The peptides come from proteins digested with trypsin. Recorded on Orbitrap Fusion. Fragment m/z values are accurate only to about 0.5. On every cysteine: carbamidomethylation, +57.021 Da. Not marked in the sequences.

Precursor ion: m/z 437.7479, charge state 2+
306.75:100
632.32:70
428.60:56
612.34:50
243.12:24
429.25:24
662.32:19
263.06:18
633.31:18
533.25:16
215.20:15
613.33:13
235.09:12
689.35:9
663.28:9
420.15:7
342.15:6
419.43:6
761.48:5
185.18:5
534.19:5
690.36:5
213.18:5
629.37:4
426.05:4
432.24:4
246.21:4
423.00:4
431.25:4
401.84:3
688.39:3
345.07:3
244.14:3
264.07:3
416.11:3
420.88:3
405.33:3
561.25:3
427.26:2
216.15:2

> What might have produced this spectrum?
LEVSAEVK
Probability: 95%

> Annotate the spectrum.
632.32: y6; 428.60: parent-H2O++; 243.12: b2; 633.31: y6 isotope; 533.25: y5; 215.20: a2; 342.15: b3; 761.48: y7; 534.19: y5 isotope; 629.37: b6; 246.21: y2

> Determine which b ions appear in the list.
b2, b3 and b6.